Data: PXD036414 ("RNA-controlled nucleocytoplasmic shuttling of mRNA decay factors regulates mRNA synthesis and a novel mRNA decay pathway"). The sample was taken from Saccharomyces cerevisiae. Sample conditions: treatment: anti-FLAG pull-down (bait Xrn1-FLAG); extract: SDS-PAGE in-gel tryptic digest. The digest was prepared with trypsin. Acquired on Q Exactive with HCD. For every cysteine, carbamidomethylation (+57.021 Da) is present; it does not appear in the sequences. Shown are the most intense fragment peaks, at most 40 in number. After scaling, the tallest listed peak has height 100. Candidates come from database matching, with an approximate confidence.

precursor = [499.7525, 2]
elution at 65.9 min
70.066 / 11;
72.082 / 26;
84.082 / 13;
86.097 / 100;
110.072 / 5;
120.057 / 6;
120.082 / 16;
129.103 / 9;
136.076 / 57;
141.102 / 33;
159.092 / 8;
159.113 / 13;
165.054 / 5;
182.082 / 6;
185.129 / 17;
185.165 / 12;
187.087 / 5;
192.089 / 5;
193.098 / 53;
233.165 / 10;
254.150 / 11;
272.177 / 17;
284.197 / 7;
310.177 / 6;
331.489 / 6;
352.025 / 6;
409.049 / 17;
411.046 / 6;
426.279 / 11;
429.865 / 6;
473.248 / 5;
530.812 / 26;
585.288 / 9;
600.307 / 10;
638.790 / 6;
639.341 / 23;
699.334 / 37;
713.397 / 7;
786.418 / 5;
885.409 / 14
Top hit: IWNSSTYK - very strong, 98%
Theoretical neutral mass: 997.4869 Da; Explained intensity: 42%; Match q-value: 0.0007; Precursor neutral mass: 997.490 Da; Order not shown by the fragments: S4-T6, Y7-K8
Identified fragments:
86.097: immonium L/I
136.076: immonium Y
699.334: y6
272.177: a2
885.409: y7
84.082: immonium K-NH3
585.288: y5
129.103: y1-H2O
159.092: immonium W
310.177: y2